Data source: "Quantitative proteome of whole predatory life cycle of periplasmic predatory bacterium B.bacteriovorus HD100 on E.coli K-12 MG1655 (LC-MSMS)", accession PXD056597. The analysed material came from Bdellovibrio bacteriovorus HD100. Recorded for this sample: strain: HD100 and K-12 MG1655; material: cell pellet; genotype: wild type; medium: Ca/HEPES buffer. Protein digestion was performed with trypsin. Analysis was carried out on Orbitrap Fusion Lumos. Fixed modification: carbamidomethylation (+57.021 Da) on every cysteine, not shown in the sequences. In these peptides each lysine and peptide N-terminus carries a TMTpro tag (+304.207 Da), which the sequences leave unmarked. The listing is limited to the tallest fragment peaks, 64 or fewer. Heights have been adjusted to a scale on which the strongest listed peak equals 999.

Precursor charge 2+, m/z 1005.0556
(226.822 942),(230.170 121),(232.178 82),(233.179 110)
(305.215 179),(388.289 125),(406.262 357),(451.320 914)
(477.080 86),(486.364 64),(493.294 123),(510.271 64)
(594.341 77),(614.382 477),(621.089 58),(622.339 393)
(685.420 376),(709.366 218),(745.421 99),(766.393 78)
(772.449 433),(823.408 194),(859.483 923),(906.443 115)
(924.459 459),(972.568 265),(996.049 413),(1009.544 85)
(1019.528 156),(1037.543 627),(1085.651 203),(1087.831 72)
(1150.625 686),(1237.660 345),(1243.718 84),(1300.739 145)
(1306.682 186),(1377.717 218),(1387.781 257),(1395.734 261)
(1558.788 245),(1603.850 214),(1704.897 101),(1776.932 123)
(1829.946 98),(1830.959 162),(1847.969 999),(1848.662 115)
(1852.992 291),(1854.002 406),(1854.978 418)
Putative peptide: TSESGGTLISSAYK
Chance of being right: 99%
PTMs: only the fixed ones
Formula: C75[13C]14H147N17[15N]4O30
Calculated monoisotopic mass: 2008.0974 Da
Bond coverage: 13 of 13
Residues whose order the peaks leave open: none
Peaks accounted for:
(226.822 942) "n/a",(230.170 121) "n/a",(232.178 82) "n/a",(233.179 110) "n/a"
(305.215 179) "tag ion",(388.289 125) "n/a",(406.262 357) "b1",(451.320 914) "y1"
(477.080 86) "n/a",(486.364 64) "n/a",(493.294 123) "b2",(510.271 64) "n/a"
(594.341 77) "a3",(614.382 477) "y2",(621.089 58) "n/a",(622.339 393) "b3"
(685.420 376) "y3",(709.366 218) "b4",(745.421 99) "n/a",(766.393 78) "b5"
(772.449 433) "y4",(823.408 194) "b6",(859.483 923) "y5",(906.443 115) "b7-H2O"
(924.459 459) "b7",(972.568 265) "y6",(996.049 413) "p-H2O++",(1009.544 85) "a8"
(1019.528 156) "b8-H2O",(1037.543 627) "b8",(1085.651 203) "y7",(1087.831 72) "n/a"
(1150.625 686) "b9",(1237.660 345) "b10",(1243.718 84) "y9",(1300.739 145) "y10"
(1306.682 186) "b11-H2O",(1377.717 218) "b12-H2O",(1387.781 257) "y11",(1395.734 261) "b12"
(1558.788 245) "b13",(1603.850 214) "y13",(1704.897 101) "n/a",(1776.932 123) "n/a"
(1829.946 98) "n/a",(1830.959 162) "n/a",(1847.969 999) "n/a",(1848.662 115) "n/a"
(1852.992 291) "n/a",(1854.002 406) "n/a",(1854.978 418) "n/a"